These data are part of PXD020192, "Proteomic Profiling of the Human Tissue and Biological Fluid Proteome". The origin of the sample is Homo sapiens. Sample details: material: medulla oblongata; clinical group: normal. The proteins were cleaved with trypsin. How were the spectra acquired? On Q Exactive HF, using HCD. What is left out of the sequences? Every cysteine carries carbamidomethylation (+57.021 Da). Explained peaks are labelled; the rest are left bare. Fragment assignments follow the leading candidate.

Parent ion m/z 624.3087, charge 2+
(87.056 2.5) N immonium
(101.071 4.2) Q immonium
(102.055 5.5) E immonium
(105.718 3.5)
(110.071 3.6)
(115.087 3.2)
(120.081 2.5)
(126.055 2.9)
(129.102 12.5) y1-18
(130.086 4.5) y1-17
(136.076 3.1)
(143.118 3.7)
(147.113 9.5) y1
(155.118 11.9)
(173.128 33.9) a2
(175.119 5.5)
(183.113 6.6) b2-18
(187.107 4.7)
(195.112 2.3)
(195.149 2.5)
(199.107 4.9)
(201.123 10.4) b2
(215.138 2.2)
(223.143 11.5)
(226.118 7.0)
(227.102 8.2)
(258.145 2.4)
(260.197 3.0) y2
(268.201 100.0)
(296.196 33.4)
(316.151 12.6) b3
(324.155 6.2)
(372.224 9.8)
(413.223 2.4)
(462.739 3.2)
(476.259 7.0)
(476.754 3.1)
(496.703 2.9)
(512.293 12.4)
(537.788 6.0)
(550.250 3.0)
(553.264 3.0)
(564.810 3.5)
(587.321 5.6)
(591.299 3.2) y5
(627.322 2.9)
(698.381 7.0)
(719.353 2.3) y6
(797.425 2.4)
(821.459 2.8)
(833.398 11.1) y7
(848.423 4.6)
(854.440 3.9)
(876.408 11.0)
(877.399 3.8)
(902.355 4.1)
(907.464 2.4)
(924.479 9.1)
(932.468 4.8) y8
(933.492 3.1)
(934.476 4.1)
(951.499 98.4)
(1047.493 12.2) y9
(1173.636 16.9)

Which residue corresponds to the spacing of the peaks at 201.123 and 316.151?
The two peaks differ by 115.028; this matches aspartate (D), residue mass 115.027.

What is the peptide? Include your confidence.
SLDVNQDSELK, probability 99%

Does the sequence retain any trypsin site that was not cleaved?
No missed sites.

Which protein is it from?
Protein S100-A13 (S100A13, Q99584), residues 62 to 72.